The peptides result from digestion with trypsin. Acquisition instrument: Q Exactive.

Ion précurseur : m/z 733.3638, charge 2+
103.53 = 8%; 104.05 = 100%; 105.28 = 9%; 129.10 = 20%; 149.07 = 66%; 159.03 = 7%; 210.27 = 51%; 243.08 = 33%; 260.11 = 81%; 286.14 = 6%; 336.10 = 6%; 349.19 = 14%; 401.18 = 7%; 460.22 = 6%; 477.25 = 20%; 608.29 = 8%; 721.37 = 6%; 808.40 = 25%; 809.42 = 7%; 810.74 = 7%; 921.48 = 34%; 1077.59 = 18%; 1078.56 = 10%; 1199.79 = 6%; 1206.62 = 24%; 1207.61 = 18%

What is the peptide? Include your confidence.
MQEGVLSLMQMAK
Confidence in the match: 0.99

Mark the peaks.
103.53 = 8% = none; 104.05 = 100% = M immonium; 105.28 = 9% = none; 129.10 = 20% = y1-H2O; 149.07 = 66% = none; 159.03 = 7% = none; 210.27 = 51% = none; 243.08 = 33% = b2-NH3; 260.11 = 81% = b2; 286.14 = 6% = int(EGV); 336.10 = 6% = none; 349.19 = 14% = y3; 401.18 = 7% = none; 460.22 = 6% = y4-NH3; 477.25 = 20% = y4; 608.29 = 8% = y5; 721.37 = 6% = y6; 808.40 = 25% = y7; 809.42 = 7% = none; 810.74 = 7% = none; 921.48 = 34% = y8; 1077.59 = 18% = y10; 1078.56 = 10% = none; 1199.79 = 6% = none; 1206.62 = 24% = y11; 1207.61 = 18% = none

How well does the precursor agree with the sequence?
Expected m/z 733.3642; deviation -0.6 ppm.

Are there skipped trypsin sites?
None.

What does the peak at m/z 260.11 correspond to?
mz=260.11; ion=b2; description=the first 2 residues (MQ), charge 1+

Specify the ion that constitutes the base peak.
m/z 104.05 corresponds to M immonium, i.e. the immonium ion of methionine.